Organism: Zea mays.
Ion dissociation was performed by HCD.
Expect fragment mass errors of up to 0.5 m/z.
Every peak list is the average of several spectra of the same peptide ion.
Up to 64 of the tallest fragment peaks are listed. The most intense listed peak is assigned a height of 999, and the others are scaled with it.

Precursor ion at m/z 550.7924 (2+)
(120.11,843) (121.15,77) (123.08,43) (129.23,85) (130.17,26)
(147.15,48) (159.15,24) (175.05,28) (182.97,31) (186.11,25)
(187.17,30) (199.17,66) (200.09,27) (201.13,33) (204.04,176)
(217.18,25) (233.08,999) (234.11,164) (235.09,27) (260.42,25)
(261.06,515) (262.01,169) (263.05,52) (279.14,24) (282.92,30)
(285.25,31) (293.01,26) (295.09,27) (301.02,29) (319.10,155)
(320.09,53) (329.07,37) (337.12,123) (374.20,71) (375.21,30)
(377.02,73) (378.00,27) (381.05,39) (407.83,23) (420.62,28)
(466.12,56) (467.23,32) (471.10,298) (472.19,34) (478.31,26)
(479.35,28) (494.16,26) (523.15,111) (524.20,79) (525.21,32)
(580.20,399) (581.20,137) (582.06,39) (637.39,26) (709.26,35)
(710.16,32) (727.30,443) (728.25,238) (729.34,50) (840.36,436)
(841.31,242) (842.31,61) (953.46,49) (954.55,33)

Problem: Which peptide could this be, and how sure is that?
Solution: FLLFGGFDGK
Certainty: almost certain

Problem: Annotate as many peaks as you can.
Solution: 147.15 [y1]; 186.11 [y2-H2O]; 204.04 [y2]; 233.08 [a2]; 261.06 [b2]; 301.02 [y3-H2O]; 319.10 [y3]; 374.20 [b3]; 420.62 [y8²⁺]; 466.12 [y4]; 523.15 [y5]; 580.20 [y6]; 581.20 [y6 isotope]; 709.26 [y7-H2O]; 727.30 [y7]; 728.25 [y7 isotope]; 840.36 [y8]; 841.31 [y8 isotope]; 953.46 [y9]

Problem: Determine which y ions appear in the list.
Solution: y1, y2, y3, y4, y5, y6, y7, y8 and y9.